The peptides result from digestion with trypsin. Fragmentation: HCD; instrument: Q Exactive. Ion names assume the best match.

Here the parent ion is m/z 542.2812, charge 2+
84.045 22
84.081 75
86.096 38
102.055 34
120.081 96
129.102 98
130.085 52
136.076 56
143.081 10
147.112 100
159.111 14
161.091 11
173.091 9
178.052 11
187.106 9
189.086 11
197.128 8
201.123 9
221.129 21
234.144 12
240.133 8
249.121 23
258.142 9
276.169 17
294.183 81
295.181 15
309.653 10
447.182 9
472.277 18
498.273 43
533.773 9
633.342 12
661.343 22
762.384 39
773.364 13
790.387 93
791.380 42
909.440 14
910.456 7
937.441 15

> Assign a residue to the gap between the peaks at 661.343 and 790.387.
The spacing of 129.044 matches glutamate (E), whose residue mass is 129.043.

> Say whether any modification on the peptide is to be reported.
No reportable modification.

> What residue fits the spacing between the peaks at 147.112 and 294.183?
The separation is 147.071, consistent with phenylalanine (F) at residue mass 147.068.

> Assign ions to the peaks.
y1 +K (147.11), y2 +F (294.18), b4 (498.27), b5 +Y (661.34), b6 +E (790.39), b7 +F (937.44), y1-H2O (129.10), y1-NH3 (130.09), y2-H2O (276.17), y7-H2O (909.44), b6-NH3 (773.36), a5 (633.34), a6 (762.38), parent-NH3²⁺ (533.77), imm E-H2O (84.05), imm K-NH3 (84.08), imm L/I (86.10), imm E (102.06), imm F (120.08), imm Y (136.08)

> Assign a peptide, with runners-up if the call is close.
* RINNYEFK (firm)

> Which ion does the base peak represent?
The identity of the m/z 147.112 peak is y1: the last residue (K), charge 1+.

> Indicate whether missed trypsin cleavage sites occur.
Yes, 1: after R1.

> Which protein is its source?
Arginine--tRNA ligase, cytoplasmic (YDR341C, Q05506), residues 467 to 474.